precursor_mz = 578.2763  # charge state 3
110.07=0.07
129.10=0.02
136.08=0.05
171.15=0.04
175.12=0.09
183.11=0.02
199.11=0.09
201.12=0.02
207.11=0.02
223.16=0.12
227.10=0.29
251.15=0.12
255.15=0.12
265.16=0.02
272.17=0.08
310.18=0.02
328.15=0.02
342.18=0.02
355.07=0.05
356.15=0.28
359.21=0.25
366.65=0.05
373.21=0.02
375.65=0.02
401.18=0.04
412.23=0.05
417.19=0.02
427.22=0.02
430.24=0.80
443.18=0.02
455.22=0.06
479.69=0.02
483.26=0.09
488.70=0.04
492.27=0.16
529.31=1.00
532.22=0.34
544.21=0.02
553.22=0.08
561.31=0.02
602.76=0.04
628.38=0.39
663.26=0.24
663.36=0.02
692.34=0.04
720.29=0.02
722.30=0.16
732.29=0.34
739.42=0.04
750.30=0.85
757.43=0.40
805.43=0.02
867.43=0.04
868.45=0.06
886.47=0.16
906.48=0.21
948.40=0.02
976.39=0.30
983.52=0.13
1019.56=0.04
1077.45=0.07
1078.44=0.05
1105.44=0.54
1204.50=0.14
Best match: REMDMSPEEVVASPR (confidence 99%)
Monoisotopic mass: 1731.7920 Da; Precursor error: +8.7 ppm; Share of listed intensity explained: 87%; Cleavages seen: 12 of 14; Observed mass: 1731.807 Da; Residues whose order the peaks leave open: R1-M3
Identified fragments: {"175.12": "y1", "272.17": "y2", "359.21": "y3", "430.24": "y4", "529.31": "y5", "265.16": "y5 2+", "628.38": "y6", "757.43": "y7", "886.47": "y8", "983.52": "y9", "492.27": "y9 2+", "417.19": "b3", "532.22": "b4", "663.26": "b5", "750.30": "b6", "375.65": "b6 2+", "976.39": "b8", "488.70": "b8 2+", "1105.44": "b9", "553.22": "b9 2+", "1204.50": "b10", "602.76": "b10 2+", "255.15": "y2-NH3", "342.18": "y3-NH3", "412.23": "y4-H2O", "207.11": "y4-NH3 2+", "739.42": "y7-H2O", "483.26": "y9-H2O 2+", "732.29": "b6-H2O", "366.65": "b6-H2O 2+", "479.69": "b8-H2O 2+", "544.21": "b9-H2O 2+", "722.30": "a6", "948.40": "a8", "199.11": "internal PE-CO", "227.10": "internal PE", "356.15": "internal PEE", "443.18": "internal SPEE", "455.22": "internal PEEV"}

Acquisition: Source organism: Homo sapiens. Fragmentation mode: HCD.